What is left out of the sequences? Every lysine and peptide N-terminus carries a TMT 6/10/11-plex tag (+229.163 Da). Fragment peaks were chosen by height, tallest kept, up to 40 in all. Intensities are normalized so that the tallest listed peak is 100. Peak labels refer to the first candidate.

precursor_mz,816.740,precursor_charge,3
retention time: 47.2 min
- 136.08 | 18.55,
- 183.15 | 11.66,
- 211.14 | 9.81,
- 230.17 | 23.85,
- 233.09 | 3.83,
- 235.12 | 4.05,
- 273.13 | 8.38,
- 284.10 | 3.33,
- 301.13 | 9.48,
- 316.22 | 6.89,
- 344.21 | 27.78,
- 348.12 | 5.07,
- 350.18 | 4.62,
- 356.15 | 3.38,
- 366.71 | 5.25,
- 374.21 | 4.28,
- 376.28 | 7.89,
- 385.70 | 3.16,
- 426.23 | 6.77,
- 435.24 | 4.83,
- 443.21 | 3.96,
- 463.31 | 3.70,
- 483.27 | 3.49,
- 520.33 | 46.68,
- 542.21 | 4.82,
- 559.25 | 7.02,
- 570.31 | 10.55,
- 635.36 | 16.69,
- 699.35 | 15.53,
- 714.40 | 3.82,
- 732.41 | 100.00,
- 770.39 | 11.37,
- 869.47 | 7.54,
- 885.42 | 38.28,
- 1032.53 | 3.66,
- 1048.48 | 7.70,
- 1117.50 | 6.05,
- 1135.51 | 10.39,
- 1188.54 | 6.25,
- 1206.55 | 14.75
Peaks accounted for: immonium Y 136.08, internal PI-CO 183.15, internal PI 211.14, cleaved tag 230.17, internal HP 235.12, internal YH-CO 273.13, internal YH 301.13, a1 316.22, b1 344.21, internal PEE 356.15, y5²⁺ 366.71, internal PIY 374.21, y1 376.28, y6-H2O²⁺ 426.23, y6²⁺ 435.24, y2 463.31, y3 520.33, internal PEEAD 542.21, b3 570.31, y4 635.36, b4 699.35, y5-H2O 714.40, y5 732.41, b5 770.39, y6 869.47, b6 885.42, y7 1032.53, b7 1048.48, b8-H2O 1117.50, b8 1135.51, b9-H2O 1188.54, b9 1206.55
Candidate: NPEEADYSAPIYHPDGSK [secure]
Chemical formula: C103[13C]8H164N24[15N]2O36 | Backbone bonds with an ion: 15 of 17 | Source protein: Chitinase-like protein Idgf2 (Idgf2, Q9V3D4) | Location: 250-267 | Precursor neutral mass: 2447.198 Da

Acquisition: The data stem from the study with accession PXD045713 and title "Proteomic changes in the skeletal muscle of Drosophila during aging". Sample: Drosophila melanogaster. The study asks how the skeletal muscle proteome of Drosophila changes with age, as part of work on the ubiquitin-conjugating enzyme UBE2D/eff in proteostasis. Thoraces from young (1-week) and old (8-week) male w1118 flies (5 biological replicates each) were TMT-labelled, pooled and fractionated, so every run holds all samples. Conditions of this sample: run type: fraction series; strain: w1118; material: thorax (skeletal muscle), male; mixed conditions: age 1 week and 8 weeks; fraction: 2. The sample was digested using trypsin. The peptide ions were fragmented by HCD; the mass spectrometer was Orbitrap Fusion.